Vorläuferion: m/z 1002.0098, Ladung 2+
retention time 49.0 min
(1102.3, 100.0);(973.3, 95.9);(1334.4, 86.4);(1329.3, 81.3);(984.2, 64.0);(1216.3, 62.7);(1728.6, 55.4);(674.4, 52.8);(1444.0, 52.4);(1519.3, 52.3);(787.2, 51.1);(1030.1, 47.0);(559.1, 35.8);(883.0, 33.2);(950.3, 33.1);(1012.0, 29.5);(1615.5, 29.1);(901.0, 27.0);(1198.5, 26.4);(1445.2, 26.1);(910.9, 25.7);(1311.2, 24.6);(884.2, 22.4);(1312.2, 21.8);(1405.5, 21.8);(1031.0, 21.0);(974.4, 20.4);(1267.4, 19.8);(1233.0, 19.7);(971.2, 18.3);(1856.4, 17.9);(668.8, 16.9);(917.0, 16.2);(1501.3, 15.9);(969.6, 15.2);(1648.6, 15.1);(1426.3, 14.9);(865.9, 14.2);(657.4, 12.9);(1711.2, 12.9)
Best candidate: AVALENATMEWIDGNLGAK (confidence 0.99)
Modified residues: none
Formula: C87H139N23O29S
Monoisotopic mass: 2001.9830 Da
Precursor error: +11.0 ppm
Intensity explained: 49%
From protein: Iron-regulated ABC transporter membrane component SufB (C8U37_11210, A0A2T5IIW4)
Position in protein: 275-293
Neutral mass: 2002.005 Da
Residues the ladder does not order: A1-V2, A3-L4, E5-N6, T8-M9, G17-K19
Peak identities: 559.1 [y6], 787.2 [y8], 973.3 [y9], 1102.3 [y10], 1334.4 [y12], 1405.5 [y13], 1648.6 [y15], 917.0 [y17++], 1216.3 [b11], 1329.3 [b12], 1501.3 [b14], 1615.5 [b15], 1728.6 [b16], 974.4 [y9 M+1]

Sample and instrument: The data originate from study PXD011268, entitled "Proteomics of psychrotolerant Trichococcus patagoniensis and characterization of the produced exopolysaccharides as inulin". Source organism: Trichococcus patagoniensis. The study examines cold adaptation in the psychrotolerant bacterium Trichococcus patagoniensis, which grows best at 30 °C but can grow below 0 °C and produces exopolysaccharide in the cold. Proteomes of cells grown at 0 °C and 30 °C were compared in quadruplicate cultures. Each sample was split into 4 gel slices, and the exopolysaccharide was characterised. Sample conditions: strain: DSM 18806T; material: cells; treatment: growth at 0 °C; extract: French press lysate, in-gel tryptic digest; fraction: gel slice b. Proteins were digested with trypsin. The peptide ions were fragmented by CID; the mass spectrometer was LTQ Orbitrap. Low-resolution MS/MS; allow 0.5 m/z on fragment masses.